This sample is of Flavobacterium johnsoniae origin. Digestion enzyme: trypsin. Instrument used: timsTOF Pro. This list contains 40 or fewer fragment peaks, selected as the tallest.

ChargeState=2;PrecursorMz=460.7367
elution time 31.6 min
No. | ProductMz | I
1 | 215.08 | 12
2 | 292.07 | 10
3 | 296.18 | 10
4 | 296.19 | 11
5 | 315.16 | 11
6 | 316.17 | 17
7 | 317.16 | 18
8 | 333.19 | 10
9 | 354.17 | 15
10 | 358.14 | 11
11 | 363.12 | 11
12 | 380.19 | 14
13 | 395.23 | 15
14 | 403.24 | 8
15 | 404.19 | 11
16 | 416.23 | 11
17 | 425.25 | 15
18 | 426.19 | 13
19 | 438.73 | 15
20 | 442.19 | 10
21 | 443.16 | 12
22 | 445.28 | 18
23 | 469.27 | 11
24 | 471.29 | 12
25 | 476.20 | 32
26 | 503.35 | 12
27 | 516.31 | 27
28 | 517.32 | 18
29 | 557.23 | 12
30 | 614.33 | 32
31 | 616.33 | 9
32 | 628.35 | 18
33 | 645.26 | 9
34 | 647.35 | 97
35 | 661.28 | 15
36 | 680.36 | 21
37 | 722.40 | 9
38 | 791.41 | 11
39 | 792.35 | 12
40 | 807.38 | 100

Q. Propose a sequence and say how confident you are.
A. LC(+57.02)MALQGK
P(correct): 99%

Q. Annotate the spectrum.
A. {"y3-NH3": 315.16, "internal-MAL": 316.17, "y4": 445.28, "b4": 476.20, "y5": 516.31, "y6": 647.35, "y7": 807.38}

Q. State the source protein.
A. Alanine--tRNA ligase (alaS, A5FIP9), residues 242 to 249.